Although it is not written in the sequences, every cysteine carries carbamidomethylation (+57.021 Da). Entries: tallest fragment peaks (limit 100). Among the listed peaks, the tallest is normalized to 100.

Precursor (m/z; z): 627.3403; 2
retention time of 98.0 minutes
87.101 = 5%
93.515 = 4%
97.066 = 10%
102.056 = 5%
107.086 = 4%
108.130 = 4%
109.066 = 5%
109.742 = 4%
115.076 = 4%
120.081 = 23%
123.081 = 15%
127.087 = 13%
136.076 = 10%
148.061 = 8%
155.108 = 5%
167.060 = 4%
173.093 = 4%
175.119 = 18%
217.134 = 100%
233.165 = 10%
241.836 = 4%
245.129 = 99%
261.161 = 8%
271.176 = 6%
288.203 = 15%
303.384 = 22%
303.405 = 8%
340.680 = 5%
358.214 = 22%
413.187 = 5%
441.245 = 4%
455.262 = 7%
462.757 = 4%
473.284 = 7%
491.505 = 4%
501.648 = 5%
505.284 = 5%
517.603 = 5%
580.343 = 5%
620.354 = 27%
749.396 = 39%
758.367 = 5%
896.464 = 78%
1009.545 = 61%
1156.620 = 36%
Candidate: PFLFEFANIR (confidence 99%)
Elemental formula: C62H88N14O14
Theoretical neutral mass: 1252.6604 Da
Precursor error: +4.5 ppm
Matched intensity: 76%
Bond coverage: 8 of 9
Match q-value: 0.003
Measured neutral mass: 1252.666 Da
Termini: one end was not made by the enzyme
Stretches of unproven order: A7-N8
Ions assigned: [(102.056, "imm. E"), (120.081, "imm. F"), (175.119, "y1"), (217.134, "a2"), (233.165, "internal-FL-CO"), (245.129, "b2"), (261.161, "internal-FL"), (271.176, "y2-NH3"), (288.203, "y2"), (358.214, "b3"), (473.284, "y4"), (505.284, "b4"), (620.354, "y5"), (749.396, "y6"), (896.464, "y7"), (1009.545, "y8"), (1156.620, "y9")]

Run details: Source species: Methanococcus maripaludis. Experimental condition: strain: JJ (DSM 2067); genome: CP026606; material: cells; medium: McSe medium. Protein digestion was performed with trypsin. Tandem mass spectra were obtained on Q Exactive by means of HCD fragmentation.